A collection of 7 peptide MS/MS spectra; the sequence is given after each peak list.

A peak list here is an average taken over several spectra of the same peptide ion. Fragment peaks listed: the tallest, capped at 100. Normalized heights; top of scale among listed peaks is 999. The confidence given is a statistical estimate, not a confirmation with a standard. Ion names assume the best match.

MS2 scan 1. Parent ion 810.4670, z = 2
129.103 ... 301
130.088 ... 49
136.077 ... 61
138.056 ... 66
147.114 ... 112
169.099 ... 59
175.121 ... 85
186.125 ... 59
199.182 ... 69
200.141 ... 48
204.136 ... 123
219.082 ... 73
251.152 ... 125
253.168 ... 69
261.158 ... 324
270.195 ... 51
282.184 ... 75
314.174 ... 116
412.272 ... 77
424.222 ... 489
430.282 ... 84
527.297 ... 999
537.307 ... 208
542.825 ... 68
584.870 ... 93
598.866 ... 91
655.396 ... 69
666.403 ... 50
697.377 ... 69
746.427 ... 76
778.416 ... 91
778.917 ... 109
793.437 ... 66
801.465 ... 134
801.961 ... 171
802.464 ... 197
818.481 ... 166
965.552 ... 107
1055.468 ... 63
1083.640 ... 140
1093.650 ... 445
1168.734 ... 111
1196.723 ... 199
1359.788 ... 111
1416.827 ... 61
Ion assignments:
y1 +K	147.114
y2 +G	204.136
y3 +G	261.158
y4 +Y	424.222
y5 +I	537.307
y8 +PAI	818.481
y9 +F	965.552
y10 +K	1093.650
b2 +LR	270.195
b4 +AA	412.272
b5 +N[+0.9840]	527.297
b6 +K	655.396
b7 +F	802.464
b10 +PAI	1083.640
b11 +I	1196.723
b11^2	598.866
b12 +Y	1359.788
y1-18	129.103
y1-17	130.088
y2-18	186.125
b2-17	253.168
a11	1168.734
p-18^2	801.465
p-17^2	801.961
int(PA)	169.099
int(PAI)	282.184
immonium Y	136.077
Top hit: LRAAN[+0.9840]KFPAIIYGGK
How sure: 99%
Matched intensity: 78%
Bond coverage: 10 of 14

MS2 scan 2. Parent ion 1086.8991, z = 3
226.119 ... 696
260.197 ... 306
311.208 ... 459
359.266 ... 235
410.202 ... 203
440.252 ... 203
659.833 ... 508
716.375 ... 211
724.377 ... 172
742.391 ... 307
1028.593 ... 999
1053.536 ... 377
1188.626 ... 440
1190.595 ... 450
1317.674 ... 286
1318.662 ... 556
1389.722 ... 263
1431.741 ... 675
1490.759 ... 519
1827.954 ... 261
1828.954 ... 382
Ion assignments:
y2 +LK	260.197
y3 +V	359.266
y9	1028.593
y10 +C[+57.0215]	1188.626
y11 +E	1317.674
y17	1827.954
b7	742.391
b10 +PVD	1053.536
b11 +H	1190.595
b12 +Q	1318.662
b12^2	659.833
b13 +L	1431.741
b13^2	716.375
b7-18	724.377
int(PAG)	226.119
int(PAGIT)	440.252
y17 13C	1828.954
Top hit: LSLGFSHPVDHQLPAGITAEC[+57.0215]PTQTEIVLK
How sure: 90%
Matched intensity: 83%
Bond coverage: 10 of 29

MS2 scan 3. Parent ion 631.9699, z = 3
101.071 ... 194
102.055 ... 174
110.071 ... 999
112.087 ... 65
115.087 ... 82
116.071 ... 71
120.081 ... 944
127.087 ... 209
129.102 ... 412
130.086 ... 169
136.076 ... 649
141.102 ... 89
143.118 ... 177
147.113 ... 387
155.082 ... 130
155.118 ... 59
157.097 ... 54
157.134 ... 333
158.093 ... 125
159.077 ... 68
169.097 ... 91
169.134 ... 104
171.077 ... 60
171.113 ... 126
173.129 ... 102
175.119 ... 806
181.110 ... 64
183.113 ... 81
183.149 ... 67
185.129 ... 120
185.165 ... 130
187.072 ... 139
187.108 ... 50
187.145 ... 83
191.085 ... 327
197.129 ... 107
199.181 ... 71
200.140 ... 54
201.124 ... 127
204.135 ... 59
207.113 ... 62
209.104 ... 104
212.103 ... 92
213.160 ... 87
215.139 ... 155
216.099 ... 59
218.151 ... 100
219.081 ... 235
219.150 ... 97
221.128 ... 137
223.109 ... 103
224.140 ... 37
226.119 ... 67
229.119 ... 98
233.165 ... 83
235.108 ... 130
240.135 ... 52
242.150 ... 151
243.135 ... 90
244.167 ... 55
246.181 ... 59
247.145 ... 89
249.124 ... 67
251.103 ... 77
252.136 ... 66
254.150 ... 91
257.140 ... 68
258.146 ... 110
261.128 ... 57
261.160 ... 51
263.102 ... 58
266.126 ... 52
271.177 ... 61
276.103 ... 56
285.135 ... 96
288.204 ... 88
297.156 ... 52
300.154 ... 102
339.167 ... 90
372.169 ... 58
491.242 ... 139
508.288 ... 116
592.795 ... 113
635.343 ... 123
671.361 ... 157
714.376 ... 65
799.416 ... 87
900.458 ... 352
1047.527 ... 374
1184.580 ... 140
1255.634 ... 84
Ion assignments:
y1 +R	175.119
y2 +L	288.204
y4 +GY	508.288
y5 +Y	671.361
y6 +Q	799.416
y7 +T	900.458
y8 +F	1047.527
y9 +H	1184.580
y9^2	592.795
y10 +A	1255.634
b2 +M[+15.9949]A	219.081
b3 +G	276.103
y1-17	158.093
y2-17	271.177
b2-64	155.082
b3-64	212.103
a2	191.085
int(GL-28)	143.118
int(GL)	171.113
int(LS-28)	173.129
int(AH-28)	181.110
int(LS-18)	183.113
int(LS)	201.124
int(YA-28)	207.113
int(AH)	209.104
int(FT-28)	221.128
int(SY-28)	223.109
int(YA)	235.108
int(GLS-18)	240.135
int(AGL)	242.150
int(FT)	249.124
int(SY)	251.103
int(HF-28)	257.140
int(GLS)	258.146
int(HF)	285.135
int(YAH)	372.169
immonium Q	101.071
immonium H	110.071
immonium R-17	112.087
immonium F	120.081
immonium Y	136.076
Top hit: M[+15.9949]AGLSYAHFTQYGYLR
How sure: 99%
Matched intensity: 61%
Bond coverage: 11 of 15

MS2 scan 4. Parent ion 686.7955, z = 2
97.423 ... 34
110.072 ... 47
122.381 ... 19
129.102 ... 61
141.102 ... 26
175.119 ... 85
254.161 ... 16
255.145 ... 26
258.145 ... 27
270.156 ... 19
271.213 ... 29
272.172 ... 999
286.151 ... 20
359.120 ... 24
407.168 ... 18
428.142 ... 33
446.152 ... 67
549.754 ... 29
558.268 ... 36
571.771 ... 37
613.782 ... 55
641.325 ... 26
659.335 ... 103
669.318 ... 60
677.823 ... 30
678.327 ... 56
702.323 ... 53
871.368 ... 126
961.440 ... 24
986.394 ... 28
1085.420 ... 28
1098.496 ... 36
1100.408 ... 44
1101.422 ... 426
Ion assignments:
y1 +R	175.119
y2 +P	272.172
b8	871.368
b9 +D	986.394
b10 +N[+0.9840]	1101.422
y2-18	254.161
y2-17	255.145
Top hit: MAESFGFTDN[+0.9840]PR
How sure: 90%
Matched intensity: 62%
Bond coverage: 4 of 11

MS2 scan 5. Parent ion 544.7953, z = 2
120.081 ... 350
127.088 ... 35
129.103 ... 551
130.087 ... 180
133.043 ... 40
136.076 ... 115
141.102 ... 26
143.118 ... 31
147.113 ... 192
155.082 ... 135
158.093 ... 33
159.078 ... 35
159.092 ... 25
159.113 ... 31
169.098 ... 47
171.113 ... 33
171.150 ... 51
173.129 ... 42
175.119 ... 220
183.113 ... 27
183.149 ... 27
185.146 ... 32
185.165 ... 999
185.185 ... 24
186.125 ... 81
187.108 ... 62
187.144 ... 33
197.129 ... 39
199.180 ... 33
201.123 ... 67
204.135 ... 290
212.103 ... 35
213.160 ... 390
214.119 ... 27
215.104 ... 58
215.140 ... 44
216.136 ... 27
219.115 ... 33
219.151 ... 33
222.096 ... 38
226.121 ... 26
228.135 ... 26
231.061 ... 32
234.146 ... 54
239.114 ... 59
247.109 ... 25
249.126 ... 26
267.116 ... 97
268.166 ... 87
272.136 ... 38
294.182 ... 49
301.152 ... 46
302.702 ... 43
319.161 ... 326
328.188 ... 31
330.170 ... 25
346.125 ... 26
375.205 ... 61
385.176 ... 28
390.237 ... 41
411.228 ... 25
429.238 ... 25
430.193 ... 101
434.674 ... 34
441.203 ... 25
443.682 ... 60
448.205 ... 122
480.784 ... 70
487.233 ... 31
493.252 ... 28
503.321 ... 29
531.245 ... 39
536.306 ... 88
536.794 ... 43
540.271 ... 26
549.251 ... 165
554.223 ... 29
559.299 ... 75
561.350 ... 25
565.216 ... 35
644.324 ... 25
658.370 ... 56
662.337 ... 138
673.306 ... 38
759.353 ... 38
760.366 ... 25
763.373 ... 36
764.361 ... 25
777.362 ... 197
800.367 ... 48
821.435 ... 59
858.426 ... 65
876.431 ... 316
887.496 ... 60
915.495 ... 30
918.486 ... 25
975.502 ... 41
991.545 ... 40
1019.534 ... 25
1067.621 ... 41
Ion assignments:
y1 +K	147.113
y2 +G	204.135
y3 +N[+0.9840]	319.161
y4 +E	448.205
y5 +T	549.251
y6 +L	662.337
y7 +D	777.362
y8 +V	876.431
y9 +V	975.502
b2 +LV	213.160
y1-18	129.103
y1-17	130.087
y2-18	186.125
y2-17	187.108
y3-18	301.152
y4-18	430.193
y5-18	531.245
y6-18	644.324
y7-18	759.353
y8-18	858.426
a2	185.165
int(LT-28)	187.144
int(LT-18)	197.129
int(VD)	215.104
int(LT)	215.140
int(VDL)	328.188
int(DLT)	330.170
int(TEN[+0.9840])	346.125
int(VDLT)	429.238
y7-18 13C	760.366
Top hit: LVVDLTEN[+0.9840]GK
How sure: 99%
Matched intensity: 58%
Bond coverage: 9 of 9

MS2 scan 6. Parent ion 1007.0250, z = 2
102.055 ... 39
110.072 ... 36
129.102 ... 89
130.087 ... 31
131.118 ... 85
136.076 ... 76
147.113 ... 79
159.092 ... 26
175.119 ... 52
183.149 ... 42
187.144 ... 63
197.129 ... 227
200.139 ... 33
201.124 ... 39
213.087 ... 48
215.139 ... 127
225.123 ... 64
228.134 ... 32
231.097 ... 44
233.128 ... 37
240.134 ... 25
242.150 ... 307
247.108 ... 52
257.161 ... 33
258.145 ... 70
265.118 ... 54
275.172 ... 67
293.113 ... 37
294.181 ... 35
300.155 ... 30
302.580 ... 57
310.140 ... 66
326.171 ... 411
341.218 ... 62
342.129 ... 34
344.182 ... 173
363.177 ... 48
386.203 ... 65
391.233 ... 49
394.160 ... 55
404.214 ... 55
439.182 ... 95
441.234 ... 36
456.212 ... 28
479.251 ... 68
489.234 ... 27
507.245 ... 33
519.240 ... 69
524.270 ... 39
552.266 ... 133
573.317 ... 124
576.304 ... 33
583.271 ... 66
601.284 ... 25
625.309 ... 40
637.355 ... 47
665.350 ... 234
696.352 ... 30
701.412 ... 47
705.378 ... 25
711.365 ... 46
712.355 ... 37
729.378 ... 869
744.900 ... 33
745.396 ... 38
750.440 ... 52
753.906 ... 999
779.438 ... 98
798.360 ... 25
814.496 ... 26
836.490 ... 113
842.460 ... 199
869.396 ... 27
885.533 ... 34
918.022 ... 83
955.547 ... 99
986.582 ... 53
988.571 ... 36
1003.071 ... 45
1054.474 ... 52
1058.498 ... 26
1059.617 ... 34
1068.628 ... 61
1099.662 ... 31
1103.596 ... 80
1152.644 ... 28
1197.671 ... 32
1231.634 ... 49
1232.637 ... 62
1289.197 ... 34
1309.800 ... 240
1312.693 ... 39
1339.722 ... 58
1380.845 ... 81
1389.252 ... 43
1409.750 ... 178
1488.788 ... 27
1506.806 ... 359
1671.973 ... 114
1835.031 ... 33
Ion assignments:
y1 +K	147.113
y2 +Q	275.172
y3 +E	404.214
y4 +D	519.240
y6 +PL	729.378
y7 +I	842.460
y8 +I	955.547
y9 +L	1068.628
y10 +E	1197.671
y11 +D	1312.693
y12 +P	1409.750
y12^2	705.378
y13 +P	1506.806
y13^2	753.906
b2 +LT	215.139
b3 +E	344.182
b4 +Y	507.245
b9	1058.498
y1-18	129.102
y1-17	130.087
y2-18	257.161
y2-17	258.145
y3-18	386.203
y6-18	711.365
y6-17	712.355
y13-18	1488.788
y13-18^2	744.900
y13-17^2	745.396
b2-18	197.129
b3-18	326.171
b4-18	489.234
b7-18	798.360
a2	187.144
a4	479.251
int(PD)	213.087
int(TE)	231.097
int(EY-28)	265.118
int(EY)	293.113
int(PPD)	310.140
int(PDE)	342.129
int(TEY)	394.160
int(PPDE)	439.182
int(PPDEL)	552.266
int(PLDEQ)	583.271
int(PPDELI)	665.350
immonium E	102.055
immonium Y	136.076
Top hit: LTEYPPDELIIPLDEQK
How sure: 99%
Matched intensity: 65%
Bond coverage: 14 of 16

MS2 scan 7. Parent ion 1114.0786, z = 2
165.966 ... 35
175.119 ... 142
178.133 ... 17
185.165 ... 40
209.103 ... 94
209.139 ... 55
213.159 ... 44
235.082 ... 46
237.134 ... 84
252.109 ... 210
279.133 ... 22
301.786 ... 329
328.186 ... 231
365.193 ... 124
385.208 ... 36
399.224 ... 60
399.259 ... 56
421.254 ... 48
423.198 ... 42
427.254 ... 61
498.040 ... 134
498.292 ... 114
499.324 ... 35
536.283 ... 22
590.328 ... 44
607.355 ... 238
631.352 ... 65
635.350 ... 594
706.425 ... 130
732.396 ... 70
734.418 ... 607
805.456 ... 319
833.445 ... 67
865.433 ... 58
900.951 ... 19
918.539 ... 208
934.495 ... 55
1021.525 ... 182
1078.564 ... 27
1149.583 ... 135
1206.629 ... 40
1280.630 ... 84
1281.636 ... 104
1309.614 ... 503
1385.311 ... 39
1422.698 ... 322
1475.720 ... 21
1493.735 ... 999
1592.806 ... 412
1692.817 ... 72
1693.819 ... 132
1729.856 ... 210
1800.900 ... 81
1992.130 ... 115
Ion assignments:
y1 +R	175.119
y5	631.352
y6 +T	732.396
y7 +T	833.445
y8 +T	934.495
y9 +S	1021.525
y10 +Q	1149.583
y11 +C[+57.0215]	1309.614
y12 +I	1422.698
y13 +A	1493.735
y14 +V	1592.806
y15 +H	1729.856
y15^2	865.433
y16 +A	1800.900
y16^2	900.951
b2 +LV	213.159
b3 +D	328.186
b4 +V	427.254
b5 +A	498.292
b6 +H	635.350
b7 +V	734.418
b8 +A	805.456
b9 +I	918.539
b10 +C[+57.0215]	1078.564
b11 +Q	1206.629
y13-18	1475.720
a2	185.165
a4	399.259
a6	607.355
a7	706.425
int(AH)	209.103
int(HV-28)	209.139
int(HV)	237.134
int(VDVA)	385.208
int(HVAI)	421.254
int(DVAH)	423.198
Top hit: LVDVAHVAIC[+57.0215]QSTTTSQQIR
How sure: 99%
Matched intensity: 80%
Bond coverage: 15 of 19

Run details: The specimen is from Escherichia coli. MS2 fragmentation method: HCD.